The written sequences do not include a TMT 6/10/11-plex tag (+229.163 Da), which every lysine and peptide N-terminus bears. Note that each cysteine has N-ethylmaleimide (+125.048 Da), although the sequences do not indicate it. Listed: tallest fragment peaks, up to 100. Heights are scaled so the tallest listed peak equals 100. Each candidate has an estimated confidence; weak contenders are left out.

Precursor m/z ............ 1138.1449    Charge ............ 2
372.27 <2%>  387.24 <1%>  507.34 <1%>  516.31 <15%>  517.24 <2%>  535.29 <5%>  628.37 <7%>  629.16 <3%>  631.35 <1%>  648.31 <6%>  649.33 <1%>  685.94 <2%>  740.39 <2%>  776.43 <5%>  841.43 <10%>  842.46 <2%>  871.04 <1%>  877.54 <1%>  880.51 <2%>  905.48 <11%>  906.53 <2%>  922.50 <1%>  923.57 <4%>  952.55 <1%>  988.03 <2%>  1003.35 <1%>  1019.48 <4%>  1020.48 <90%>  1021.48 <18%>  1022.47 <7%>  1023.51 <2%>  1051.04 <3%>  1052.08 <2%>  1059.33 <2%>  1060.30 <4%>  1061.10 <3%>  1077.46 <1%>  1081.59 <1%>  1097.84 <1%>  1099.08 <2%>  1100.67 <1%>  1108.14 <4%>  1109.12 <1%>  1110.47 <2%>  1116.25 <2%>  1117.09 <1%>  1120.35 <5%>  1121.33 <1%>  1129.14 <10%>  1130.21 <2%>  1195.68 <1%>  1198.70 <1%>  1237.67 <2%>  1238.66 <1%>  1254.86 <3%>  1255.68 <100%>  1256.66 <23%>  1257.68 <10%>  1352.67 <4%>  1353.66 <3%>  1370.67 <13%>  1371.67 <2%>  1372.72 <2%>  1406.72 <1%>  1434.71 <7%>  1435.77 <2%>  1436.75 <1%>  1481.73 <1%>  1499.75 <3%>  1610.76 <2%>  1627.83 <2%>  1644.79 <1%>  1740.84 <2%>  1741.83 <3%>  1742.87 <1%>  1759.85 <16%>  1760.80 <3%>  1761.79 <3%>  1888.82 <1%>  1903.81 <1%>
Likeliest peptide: AAYLQEN(+0.98)GKPLDEVLR
ID confidence: 99%
Modifications: deamidation on N7
Error: +5.6 ppm
Cleavages seen: 11 of 15
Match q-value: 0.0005
Protein: Annexin A1 (Anxa1, P10107)
Order not fixed by the main ion series: A2-Y3, P10-D12, V14-L15
Ions assigned: y3 387.24, y4 516.31, b3 535.29, y9^2+ 628.37, b4 648.31, b4 M+1 649.33, b5 776.43, y7 841.43, y7 M+1 842.46, b12^2+ 880.51, b6 905.48, b6 M+1 906.53, y15^2+ 988.03, b7 1020.48, b7 M+1 1021.48, b15^2+ 1051.04, b8 1077.46, p-18^2+ 1129.14, y9 1255.68, y9 M+1 1256.66, y10-18 1352.67, y10 1370.67, y10 M+1 1371.67, b9 1434.71, b9 M+1 1435.77, y11 1499.75, y12-17 1610.76, y13 1740.84, b12-18 1741.83, b12 1759.85, b12 M+1 1760.80

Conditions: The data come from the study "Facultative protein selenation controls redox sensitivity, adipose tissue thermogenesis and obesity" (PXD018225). Species: Mus musculus. Cleaved with trypsin. The instrument in this experiment was LTQ Orbitrap Velos; ions were fragmented by CID. Low-resolution MS/MS; allow 0.5 m/z on fragment masses.